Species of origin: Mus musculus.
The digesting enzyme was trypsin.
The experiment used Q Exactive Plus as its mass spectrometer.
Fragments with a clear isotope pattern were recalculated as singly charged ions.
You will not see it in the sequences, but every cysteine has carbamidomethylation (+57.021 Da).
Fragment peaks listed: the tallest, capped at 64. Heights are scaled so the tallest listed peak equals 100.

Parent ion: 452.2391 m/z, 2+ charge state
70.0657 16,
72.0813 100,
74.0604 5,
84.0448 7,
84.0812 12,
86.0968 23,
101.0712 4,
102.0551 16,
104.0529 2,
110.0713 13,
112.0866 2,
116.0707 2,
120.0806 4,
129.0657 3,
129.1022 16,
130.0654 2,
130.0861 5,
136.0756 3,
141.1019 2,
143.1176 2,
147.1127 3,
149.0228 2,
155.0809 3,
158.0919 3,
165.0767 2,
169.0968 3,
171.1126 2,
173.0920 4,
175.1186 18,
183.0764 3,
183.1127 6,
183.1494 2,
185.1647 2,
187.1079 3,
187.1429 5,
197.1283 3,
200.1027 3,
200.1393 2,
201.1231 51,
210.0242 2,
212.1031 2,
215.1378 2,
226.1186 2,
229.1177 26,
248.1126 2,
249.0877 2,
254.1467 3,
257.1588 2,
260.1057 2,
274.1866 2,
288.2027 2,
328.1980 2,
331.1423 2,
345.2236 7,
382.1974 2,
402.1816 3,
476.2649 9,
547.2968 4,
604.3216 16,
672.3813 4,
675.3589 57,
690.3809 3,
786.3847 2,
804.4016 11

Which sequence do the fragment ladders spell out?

A precursor at m/z 452.2391 with charge 2+ means a neutral mass of 902.464 Da.

For the y series, read from the C-terminus and start from water plus a proton (19.018):
y1 175.1186: +156.1008 = R
y2 274.1866: +99.0680 = V
y3 345.2236: +71.0370 = A
y4 476.2649: +131.0413 = M
y5 547.2968: +71.0319 = A
y6 604.3216: +57.0248 = G
y7 675.3589: +71.0373 = A
y8 804.4016: +129.0427 = E
From the last y ion to the whole peptide (MH+): 99.07 = V

With a calculated mass of 902.464 Da, VEAGAMAVR is the matched peptide.

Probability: 0.99
Explained peaks:
  72.0813 immonium V
  84.0448 immonium E-H2O
  101.0712 internal AG-CO
  102.0551 immonium E
  104.0529 immonium M
  112.0866 immonium R-NH3
  129.0657 internal AG
  143.1176 internal AV-CO
  158.0919 y1-NH3
  171.1126 internal AV
  175.1186 y1
  200.1027 internal AGA
  201.1231 a2
  229.1177 b2
  257.1588 y2-NH3
  260.1057 internal GAM
  274.1866 y2
  328.1980 y3-NH3
  331.1423 internal AGAM
  345.2236 y3
  476.2649 y4
  547.2968 y5
  604.3216 y6
  675.3589 y7
  786.3847 y8-H2O
  804.4016 y8